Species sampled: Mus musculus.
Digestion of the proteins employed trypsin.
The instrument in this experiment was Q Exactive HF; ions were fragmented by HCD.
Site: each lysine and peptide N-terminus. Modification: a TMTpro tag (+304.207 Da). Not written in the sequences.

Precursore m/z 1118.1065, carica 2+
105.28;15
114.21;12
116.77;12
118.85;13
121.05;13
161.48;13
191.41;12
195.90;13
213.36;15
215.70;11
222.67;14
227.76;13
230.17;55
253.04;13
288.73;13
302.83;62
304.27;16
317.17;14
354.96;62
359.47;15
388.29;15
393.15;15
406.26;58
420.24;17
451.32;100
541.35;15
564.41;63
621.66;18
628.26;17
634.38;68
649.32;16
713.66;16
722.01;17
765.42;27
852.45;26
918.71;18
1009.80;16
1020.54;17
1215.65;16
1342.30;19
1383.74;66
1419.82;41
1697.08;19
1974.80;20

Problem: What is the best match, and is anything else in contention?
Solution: {"TVEMSPAYTEEELK": "high, 90%"}

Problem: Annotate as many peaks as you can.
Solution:
406.26 b1
451.32 y1
564.41 y2
634.38 b3
765.42 b4
852.45 b5
1020.54 b7
1215.65 y7
1383.74 y9

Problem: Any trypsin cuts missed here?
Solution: Zero missed sites.

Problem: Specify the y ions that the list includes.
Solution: y1, y2, y7 and y9.